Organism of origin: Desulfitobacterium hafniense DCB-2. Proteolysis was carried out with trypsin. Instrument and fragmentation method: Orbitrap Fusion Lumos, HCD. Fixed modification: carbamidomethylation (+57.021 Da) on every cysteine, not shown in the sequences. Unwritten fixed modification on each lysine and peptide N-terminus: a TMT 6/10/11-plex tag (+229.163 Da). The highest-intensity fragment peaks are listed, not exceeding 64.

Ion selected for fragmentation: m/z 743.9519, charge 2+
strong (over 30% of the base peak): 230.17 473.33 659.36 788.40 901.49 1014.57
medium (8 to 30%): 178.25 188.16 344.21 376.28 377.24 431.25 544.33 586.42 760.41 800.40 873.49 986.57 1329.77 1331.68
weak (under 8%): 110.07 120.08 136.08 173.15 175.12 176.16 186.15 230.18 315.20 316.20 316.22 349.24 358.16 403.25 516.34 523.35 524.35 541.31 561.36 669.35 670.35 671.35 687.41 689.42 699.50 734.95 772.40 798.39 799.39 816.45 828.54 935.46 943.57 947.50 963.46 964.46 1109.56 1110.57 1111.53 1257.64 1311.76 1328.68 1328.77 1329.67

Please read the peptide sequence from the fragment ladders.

Neutral precursor mass: 1485.889 Da, from m/z 743.9519 at charge 2+.

With water plus a proton (19.018) as the starting point, the y ladder from the C-terminus reads:
y1 376.28: +357.26 = K(+229.16)
y2 473.33: +97.05 = P
y3 586.42: +113.09 = L/I
y4 699.50: +113.08 = L/I
y5 828.54: +129.04 = E
y6 943.57: +115.03 = D
From the end of the y ladder to the whole peptide (MH+): 543.33 = an unread stretch

b series, reading in from the N-terminus, initial value a proton (1.007):
b1 344.21: +343.20 = N with the terminal +229.16
b2 431.25: +87.04 = S
b3 544.33: +113.08 = L/I
b4 659.36: +115.03 = D
b5 788.40: +129.04 = E
b6 901.49: +113.09 = L/I
b7 1014.57: +113.08 = L/I
Last b ion to MH+ minus water: 454.32 = a gap, perhaps K(+229.16) + P

Peptide match NSLDELLPK; calc. mass 1485.881 Da. These steps cannot tell L from I.

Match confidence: confident
Explained peaks:
230.17	whole tag
316.22	a1
344.21	b1
358.16	LDE internal
376.28	y1
403.25	a2
431.25	b2
473.33	y2
516.34	a3
544.33	b3
586.42	y3
659.36	b4
699.50	y4
734.95	precursor-H2O 2+
760.41	a5
788.40	b5
828.54	y5
873.49	a6
901.49	b6
943.57	y6
986.57	a7
1014.57	b7